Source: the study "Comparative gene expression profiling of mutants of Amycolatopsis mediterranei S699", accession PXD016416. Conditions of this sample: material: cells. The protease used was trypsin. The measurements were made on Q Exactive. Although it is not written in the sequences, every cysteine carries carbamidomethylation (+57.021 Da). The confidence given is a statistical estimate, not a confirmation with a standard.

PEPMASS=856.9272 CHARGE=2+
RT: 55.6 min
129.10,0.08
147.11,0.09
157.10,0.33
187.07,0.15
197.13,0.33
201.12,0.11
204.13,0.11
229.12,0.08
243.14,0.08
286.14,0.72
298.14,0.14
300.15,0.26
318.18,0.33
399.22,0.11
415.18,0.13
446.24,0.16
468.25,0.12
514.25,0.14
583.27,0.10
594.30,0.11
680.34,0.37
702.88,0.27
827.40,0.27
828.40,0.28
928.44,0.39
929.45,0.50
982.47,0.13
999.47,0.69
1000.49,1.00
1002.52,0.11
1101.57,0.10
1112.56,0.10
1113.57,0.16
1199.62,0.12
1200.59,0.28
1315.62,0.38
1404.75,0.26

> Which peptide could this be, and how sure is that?
* VGELDSIATFSFQNGK	99%

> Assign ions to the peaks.
129.10 [a2], 147.11 [y1], 157.10 [b2], 187.07 [GE internal], 201.12 [SI internal], 204.13 [y2], 229.12 [LD internal], 286.14 [b3], 300.15 [GEL internal], 318.18 [y3], 399.22 [b4], 415.18 [GELD internal], 446.24 [y4], 514.25 [b5], 583.27 [b6-18], 680.34 [y6], 827.40 [y7], 828.40 [y7 M+1], 928.44 [y8], 1112.56 [y10], 1199.62 [y11]

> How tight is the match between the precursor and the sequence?
The error is -1.1 ppm, given a calculated m/z of 856.9281.

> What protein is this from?
3-amino-5-hydroxybenzoate synthase (rifK, O52552), residues 173 to 188.